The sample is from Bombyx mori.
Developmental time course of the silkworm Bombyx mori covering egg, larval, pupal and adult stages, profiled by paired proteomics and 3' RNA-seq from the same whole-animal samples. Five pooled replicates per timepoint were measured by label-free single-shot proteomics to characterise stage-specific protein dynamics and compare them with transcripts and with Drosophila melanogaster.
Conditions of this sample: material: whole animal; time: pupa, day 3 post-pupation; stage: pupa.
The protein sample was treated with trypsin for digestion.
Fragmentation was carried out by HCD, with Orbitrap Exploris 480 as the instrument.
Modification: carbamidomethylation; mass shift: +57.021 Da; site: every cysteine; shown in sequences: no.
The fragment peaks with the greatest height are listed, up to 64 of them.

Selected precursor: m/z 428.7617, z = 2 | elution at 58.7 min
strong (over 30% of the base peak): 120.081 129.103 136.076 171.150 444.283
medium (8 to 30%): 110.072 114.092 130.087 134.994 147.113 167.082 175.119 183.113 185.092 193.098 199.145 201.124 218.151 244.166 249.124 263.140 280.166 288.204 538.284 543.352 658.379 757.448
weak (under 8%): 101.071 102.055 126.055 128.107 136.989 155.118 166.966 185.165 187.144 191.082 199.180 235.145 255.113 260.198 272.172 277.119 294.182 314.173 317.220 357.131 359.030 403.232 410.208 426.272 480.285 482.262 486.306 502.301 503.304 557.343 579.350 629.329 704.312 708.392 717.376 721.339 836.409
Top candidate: VVDVPSIK
Est. probability: 99%
Calculated monoisotopic mass: 855.5066 Da
Precursor mass error: +2.7 ppm
Backbone bonds with an ion: 6 of 7
Protein match: NADP-dependent oxidoreductase domain-containing protein (A0A8R2M2W3)
Location: 2-9
Taxon: Bombyx mori
Precursor neutral mass: 855.509 Da
Interpreted peaks:
m/z 147.113: y(1)
m/z 260.198: y(2)
m/z 444.283: y(4)
m/z 543.352: y(5)
m/z 658.379: y(6)
m/z 757.448: y(7)
m/z 199.145: b(2)
m/z 314.173: b(3)
m/z 129.103: y(1)-H2O
m/z 130.087: y(1)-NH3
m/z 426.272: y(4)-H2O
m/z 171.150: a(2)